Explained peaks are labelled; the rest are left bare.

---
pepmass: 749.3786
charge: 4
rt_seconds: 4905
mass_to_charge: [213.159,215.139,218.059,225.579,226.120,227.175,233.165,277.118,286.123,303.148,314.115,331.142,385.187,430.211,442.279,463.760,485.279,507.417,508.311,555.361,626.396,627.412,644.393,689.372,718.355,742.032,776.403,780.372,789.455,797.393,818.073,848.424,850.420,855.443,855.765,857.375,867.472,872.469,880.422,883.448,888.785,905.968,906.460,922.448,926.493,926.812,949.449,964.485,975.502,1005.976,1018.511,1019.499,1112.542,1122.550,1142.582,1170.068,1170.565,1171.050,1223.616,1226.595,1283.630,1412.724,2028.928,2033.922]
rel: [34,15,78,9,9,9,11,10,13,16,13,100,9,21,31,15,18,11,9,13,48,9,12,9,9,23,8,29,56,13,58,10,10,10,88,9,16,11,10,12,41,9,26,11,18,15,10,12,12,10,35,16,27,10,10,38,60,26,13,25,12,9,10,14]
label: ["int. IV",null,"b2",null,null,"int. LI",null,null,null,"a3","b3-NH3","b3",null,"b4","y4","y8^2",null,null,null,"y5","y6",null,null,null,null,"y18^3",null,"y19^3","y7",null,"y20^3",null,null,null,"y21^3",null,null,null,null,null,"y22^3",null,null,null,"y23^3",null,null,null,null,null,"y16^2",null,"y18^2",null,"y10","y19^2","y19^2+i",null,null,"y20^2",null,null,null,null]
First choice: NCIVLIDSTPYRQWYESHYALPLGR (prob. 0.99)
Theoretical neutral mass: 2993.4858 Da; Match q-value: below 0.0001; Stretches of unproven order: N1-C2, S8-T9, P10-Y15, E16-S17, P22-R25

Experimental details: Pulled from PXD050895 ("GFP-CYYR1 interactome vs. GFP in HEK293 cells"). The sample was sourced from Homo sapiens. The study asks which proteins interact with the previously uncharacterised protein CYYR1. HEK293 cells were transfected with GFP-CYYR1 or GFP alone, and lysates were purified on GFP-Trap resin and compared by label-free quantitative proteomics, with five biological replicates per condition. Experimental condition: strain: HEK293; material: cell lysate; extract: GFP-Trap affinity pull-down. Digestion: trypsin. Precursors were fragmented using HCD; instrument: Q Exactive HF-X.